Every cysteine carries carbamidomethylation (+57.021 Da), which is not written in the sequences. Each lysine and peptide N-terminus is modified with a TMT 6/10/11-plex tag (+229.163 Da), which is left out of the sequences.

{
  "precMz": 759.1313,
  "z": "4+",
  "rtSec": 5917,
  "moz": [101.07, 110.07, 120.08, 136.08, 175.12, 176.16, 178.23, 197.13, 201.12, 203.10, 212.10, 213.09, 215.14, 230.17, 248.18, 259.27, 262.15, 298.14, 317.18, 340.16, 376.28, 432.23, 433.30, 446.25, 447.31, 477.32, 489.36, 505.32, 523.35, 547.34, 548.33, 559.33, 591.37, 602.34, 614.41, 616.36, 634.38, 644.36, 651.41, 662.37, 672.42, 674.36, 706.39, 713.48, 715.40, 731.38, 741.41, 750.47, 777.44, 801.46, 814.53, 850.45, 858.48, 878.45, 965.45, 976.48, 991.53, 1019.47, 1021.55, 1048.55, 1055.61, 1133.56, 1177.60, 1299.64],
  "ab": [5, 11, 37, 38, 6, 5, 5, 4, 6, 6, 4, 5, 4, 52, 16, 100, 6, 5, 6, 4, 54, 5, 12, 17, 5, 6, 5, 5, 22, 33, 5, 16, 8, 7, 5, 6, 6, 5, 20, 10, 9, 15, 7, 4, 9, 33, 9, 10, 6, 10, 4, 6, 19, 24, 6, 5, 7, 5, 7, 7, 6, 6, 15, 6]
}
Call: TN[+0.9840]GVEFLGEPNQM[+15.9949]EWGTFVQFK, probability 0.80 or TN[+0.9840]GVEFLGEPNQMEW[+15.9949]GTFVQFK, probability 0.20
From protein: Uncharacterized protein YetH (yetH, O31535)
Residues: 88-109
Organism: Bacillus subtilis
Neutral mass: 3032.496 Da
Annotation under the best match: 101.07 = imm. Q; 120.08 = imm. F; 230.17 = tag ion; 340.16 = internal PNQ; 376.28 = y1; 446.25 = b2; 523.35 = y2; 602.34 = b4; 634.38 = y3-NH3; 651.41 = y3; 731.38 = b5; 750.47 = y4; 850.45 = a6; 878.45 = b6; 991.53 = b7; 1048.55 = b8; 1055.61 = y7; 1177.60 = b9

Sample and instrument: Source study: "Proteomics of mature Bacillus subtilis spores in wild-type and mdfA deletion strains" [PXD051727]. Sample: Bacillus subtilis PY79. Experimental condition: strain: PY79; material: mature spores; extract: high pH reversed-phase peptide fraction; fraction: 4. The peptides come from proteins digested with trypsin. Source instrument: Orbitrap Fusion.